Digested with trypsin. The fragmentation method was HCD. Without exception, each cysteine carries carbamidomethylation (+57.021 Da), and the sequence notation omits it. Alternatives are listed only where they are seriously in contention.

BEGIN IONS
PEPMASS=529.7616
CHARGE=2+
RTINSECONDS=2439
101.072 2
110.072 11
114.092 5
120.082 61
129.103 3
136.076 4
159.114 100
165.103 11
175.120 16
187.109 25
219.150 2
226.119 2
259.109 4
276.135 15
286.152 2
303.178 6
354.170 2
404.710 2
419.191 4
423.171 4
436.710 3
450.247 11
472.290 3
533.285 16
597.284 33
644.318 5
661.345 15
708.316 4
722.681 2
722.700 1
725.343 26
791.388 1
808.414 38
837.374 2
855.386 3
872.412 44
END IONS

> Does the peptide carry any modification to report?
Yes. On the peptide: oxidation on M5.

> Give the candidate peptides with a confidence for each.
SVFQM(ox)FQR
Confidence: 99%

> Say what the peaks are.
m/z 101.072: Q immonium
m/z 120.082: F immonium
m/z 159.114: a2
m/z 175.120: y1
m/z 187.109: b2
m/z 276.135: FQ internal
m/z 286.152: y2-NH3
m/z 303.178: y2
m/z 404.710: y6-CH4SO²⁺
m/z 423.171: FQM(ox) internal
m/z 436.710: y6²⁺
m/z 450.247: y3
m/z 533.285: y4-CH4SO
m/z 597.284: y4
m/z 661.345: y5-CH4SO
m/z 708.316: y5-NH3
m/z 725.343: y5
m/z 808.414: y6-CH4SO
m/z 855.386: y6-NH3
m/z 872.412: y6

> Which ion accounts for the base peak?
At m/z 159.114 the ion is a2, which denotes the first 2 residues (SV), charge 1+, minus CO.

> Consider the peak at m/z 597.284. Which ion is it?
m/z 597.284 is y4: the last 4 residues (MFQR), charge 1+.

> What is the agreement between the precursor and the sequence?
The calculated m/z is 529.7580, so the error is +6.7 ppm.

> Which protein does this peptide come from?
E3 ubiquitin-protein ligase RNF168 (RNF168, Q8IYW5), residues 561 to 568.